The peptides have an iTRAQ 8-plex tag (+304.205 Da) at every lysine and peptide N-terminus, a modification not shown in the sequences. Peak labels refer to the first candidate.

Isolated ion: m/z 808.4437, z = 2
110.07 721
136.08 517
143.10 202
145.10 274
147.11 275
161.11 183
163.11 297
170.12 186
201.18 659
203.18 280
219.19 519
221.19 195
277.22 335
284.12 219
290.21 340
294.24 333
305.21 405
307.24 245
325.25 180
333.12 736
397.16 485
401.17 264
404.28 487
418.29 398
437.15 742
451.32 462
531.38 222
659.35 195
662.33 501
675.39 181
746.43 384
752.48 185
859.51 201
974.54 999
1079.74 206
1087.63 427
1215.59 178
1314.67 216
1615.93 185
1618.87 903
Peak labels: 418.29 b1, 675.39 b3, 746.43 b4, 859.51 b5, 974.54 b6, 1087.63 b7, 136.08 immonium Y, 305.21 whole tag
Proposed sequence: LQEALDLYTVF, almost certain
Mods: only the fixed ones
Calculated monoisotopic mass: 1614.8812 Da
Precursor mass error: -5.2 ppm
Explained intensity: 24%
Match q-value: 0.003
Species: Homo sapiens

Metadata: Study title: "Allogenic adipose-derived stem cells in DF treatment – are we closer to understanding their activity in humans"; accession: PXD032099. In terms of species, the sample is from Homo sapiens. The sample: material: wound scraping; clinical group: neuropathic diabetic foot ulcer. Protease for the digest: trypsin. MS/MS acquired on Q Exactive. Fragment peaks have been charge-reduced to 1+ wherever their charge could be determined.